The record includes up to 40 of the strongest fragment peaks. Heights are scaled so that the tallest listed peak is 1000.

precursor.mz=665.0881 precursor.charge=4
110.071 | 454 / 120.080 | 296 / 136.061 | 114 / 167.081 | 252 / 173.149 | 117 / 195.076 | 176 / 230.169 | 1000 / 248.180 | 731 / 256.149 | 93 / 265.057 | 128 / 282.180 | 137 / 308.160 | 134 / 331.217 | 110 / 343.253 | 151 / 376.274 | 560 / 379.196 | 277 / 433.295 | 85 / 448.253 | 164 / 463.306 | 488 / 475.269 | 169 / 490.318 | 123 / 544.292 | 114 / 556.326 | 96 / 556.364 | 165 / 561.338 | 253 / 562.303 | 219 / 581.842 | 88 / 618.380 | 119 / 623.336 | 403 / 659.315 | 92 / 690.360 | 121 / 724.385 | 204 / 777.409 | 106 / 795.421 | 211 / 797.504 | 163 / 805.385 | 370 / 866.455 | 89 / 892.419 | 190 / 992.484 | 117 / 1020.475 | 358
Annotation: 376.274 (y1), 463.306 (y2), 623.336 (y3), 724.385 (y4), 795.421 (y5), 866.455 (y6), 331.217 (b1), 475.269 (b3), 562.303 (b4), 690.360 (b5), 805.385 (b6), 892.419 (b7), 1020.475 (b8), 777.409 (y5-18), 544.292 (b4-18), 992.484 (a8), 265.057 (int PS[Phospho]), 282.180 (int PLA), 659.315 (int PS[Phospho]PLAL), 230.169 (tag ion)
Leading candidate: [TMT6plex]-TSGSQDSQPS[Phospho]PLALLAATC[Carbamidomethyl]SK[TMT6plex] (0.99)
Modifications: a TMT 6/10/11-plex tag on the N-terminus, phosphorylation on S10, carbamidomethylation on C19 and a TMT 6/10/11-plex tag on K21
Share of listed intensity explained: 56%
Source protein: Transcription factor Sp4 (SP4, Q02446)
Position in protein: 37-57
Species: Homo sapiens
Observed mass: 2656.323 Da

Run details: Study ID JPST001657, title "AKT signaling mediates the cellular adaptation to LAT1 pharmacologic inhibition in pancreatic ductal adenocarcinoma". Source organism: Homo sapiens. Enzyme: trypsin. What were the spectra measured on? Q Exactive.